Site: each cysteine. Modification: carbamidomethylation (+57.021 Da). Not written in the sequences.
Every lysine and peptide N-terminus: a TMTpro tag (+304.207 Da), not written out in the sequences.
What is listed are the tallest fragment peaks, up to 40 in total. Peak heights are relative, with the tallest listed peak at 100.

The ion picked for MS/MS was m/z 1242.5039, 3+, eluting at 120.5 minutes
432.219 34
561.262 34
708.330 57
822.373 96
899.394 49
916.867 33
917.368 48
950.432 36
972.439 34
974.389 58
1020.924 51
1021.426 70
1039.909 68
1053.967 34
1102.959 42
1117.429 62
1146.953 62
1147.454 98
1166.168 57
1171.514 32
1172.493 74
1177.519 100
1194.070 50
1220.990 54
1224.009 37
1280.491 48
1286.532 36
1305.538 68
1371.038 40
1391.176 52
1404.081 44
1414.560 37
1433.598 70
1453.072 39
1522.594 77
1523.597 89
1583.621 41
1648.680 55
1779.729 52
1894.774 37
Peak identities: y3 432.22 | y4 561.26 | y5 708.33 | y6 822.37 | b5 899.39 | y14++ 916.87 | y14++ isotope 917.37 | y8 950.43 | y9 1117.43 | y18++ 1146.95 | y18++ isotope 1147.45 | b8 1172.49 | y10 1280.49 | b9 1286.53 | b10 1433.60 | y12 1522.59 | y12 isotope 1523.60 | b12 1648.68 | b13 1779.73
Call: S(+79.97)QNNASGENFSQMNFYNQYS(+79.97)GANFEQER
Match confidence: 55%
Close rivals: S(+79.97)QNNASGENFSQMNFYNQY(+79.97)SGANFEQER, probability 35%; SQNNAS(+79.97)GENFSQMNFYNQY(+79.97)SGANFEQER, probability 5%
Protein match: Inner membrane complex protein 1c, putative (PF3D7_1003600, Q8IK01)

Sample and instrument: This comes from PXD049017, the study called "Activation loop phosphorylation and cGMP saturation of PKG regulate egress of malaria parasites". Species of origin: Plasmodium falciparum 3D7. Recorded for this sample: strain: 3D7; material: schizonts; treatment: compound 2 for 2 h then washout for 15 min; extract: phosphopeptides (SMOAC TiO2 and Fe-NTA), high pH reversed-phase fraction; tmt mix: PKG-GFP control, pkg T695A and pkg T695E lines (rapamycin treated), 3 biological x 2 technical replicates; fraction: 4. The digestion used trypsin. Instrument used: Orbitrap Eclipse. Fragmentation used: CID.